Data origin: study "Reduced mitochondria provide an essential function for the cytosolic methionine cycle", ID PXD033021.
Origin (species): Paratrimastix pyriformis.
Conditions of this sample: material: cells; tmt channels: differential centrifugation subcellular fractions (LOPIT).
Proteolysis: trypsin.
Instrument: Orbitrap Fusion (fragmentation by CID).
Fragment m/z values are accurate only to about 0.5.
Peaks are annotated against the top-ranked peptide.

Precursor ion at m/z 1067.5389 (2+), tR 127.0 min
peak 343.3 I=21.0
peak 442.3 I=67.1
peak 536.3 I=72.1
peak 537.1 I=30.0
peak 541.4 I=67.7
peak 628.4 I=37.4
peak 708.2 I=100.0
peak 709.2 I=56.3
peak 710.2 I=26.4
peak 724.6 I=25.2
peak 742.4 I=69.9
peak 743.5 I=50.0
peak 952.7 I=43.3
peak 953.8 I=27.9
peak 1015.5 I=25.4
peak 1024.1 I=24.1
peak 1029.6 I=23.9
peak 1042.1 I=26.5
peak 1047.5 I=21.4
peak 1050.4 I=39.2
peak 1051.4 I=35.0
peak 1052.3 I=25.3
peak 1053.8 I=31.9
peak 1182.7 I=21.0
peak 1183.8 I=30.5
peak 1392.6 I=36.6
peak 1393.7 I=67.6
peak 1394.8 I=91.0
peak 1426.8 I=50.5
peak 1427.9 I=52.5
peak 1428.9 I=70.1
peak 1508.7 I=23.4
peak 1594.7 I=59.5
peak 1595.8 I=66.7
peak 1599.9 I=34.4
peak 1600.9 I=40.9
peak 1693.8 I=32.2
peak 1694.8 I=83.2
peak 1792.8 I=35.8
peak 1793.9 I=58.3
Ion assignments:
536.3: y4
708.2: y6
1392.6: y12
343.3: b1
442.3: b2
541.4: b3
628.4: b4
742.4: b5
952.7: b7
1426.8: b11
724.6: b5-18
537.1: y4 13C
709.2: y6 13C
953.8: b7 13C
1427.9: b11 13C
Best candidate: (tmt)-IVVSNPIVEMDGDEMTR
Confidence: 99%
Mods: a TMT 6/10/11-plex tag on the N-terminus | Calculated mass: 2133.0649 Da | Mass error: -0.8 ppm | Intensity explained: 42% | Protein's organism: Paratrimastix pyriformis | Order not shown by the fragments: P6-I7, V8-D11, G12-D13, E14-R17